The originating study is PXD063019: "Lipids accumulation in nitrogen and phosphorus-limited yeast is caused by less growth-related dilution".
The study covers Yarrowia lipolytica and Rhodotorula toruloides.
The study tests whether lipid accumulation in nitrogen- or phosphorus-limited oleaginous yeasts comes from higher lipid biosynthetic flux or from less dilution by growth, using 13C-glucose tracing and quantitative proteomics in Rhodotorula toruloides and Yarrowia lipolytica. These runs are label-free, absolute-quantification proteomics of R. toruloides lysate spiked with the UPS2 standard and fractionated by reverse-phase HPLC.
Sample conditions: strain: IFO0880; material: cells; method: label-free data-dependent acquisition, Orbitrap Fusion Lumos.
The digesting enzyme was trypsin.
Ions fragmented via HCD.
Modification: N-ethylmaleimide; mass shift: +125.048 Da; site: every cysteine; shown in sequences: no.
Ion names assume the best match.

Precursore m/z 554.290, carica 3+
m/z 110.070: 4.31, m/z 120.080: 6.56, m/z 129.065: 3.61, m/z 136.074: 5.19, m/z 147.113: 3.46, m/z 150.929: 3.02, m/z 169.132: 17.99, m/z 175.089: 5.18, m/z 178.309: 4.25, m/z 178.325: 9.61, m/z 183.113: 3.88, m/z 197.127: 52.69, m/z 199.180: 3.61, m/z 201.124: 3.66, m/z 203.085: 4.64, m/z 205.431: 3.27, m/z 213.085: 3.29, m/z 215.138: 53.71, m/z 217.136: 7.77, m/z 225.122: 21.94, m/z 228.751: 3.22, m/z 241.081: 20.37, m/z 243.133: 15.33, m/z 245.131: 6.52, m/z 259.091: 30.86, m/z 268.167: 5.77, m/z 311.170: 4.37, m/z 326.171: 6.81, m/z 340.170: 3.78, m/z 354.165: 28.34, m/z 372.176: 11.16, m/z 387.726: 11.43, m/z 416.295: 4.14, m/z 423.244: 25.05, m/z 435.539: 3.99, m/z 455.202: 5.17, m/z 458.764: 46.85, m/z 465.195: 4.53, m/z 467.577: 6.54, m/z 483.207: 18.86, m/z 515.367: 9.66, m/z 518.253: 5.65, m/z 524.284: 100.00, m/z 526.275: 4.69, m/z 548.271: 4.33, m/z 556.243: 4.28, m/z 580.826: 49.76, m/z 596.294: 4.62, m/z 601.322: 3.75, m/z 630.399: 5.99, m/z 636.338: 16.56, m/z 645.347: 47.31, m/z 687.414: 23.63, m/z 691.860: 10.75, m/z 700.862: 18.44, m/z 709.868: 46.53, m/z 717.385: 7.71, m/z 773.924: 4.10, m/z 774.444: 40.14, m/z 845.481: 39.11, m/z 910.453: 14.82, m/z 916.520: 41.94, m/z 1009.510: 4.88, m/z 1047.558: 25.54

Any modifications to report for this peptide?
None to report.

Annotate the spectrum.
- 524.284: y10 2+
- 215.138: a2
- 580.826: y11 2+
- 645.347: y12 2+
- 458.764: y9 2+
- 709.868: y13 2+
- 916.520: y9
- 774.444: y7
- 845.481: y8
- 259.091: internal EE
- 354.165: b3-H2O
- 1047.558: y10
- 423.244: y8 2+
- 687.414: y6
- 225.122: b2-H2O
- 241.081: internal EE-H2O
- 483.207: b4-H2O
- 700.862: y13-H2O 2+
- 636.338: y12-H2O 2+
- 243.133: b2
- 387.726: y7 2+
- 372.176: b3
- 515.367: y4
- 217.136: internal IM-CO
- 245.131: internal IM
- 175.089: internal MA-CO
- 203.085: internal MA
- 596.294: b5-H2O
- 416.295: y3
- 147.113: y1

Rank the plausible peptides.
{"ELEEIMAASGDVIRK": "very high"}

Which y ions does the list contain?
y1, y3, y4, y6, y7, y8, y9, y10, y11, y12 and y13.

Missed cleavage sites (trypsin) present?
1, C-terminal to R14.

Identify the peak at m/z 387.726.
m/z 387.726, ion y7 2+, the last 7 residues (SGDVIRK), charge 2+.

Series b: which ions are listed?
b2 and b3.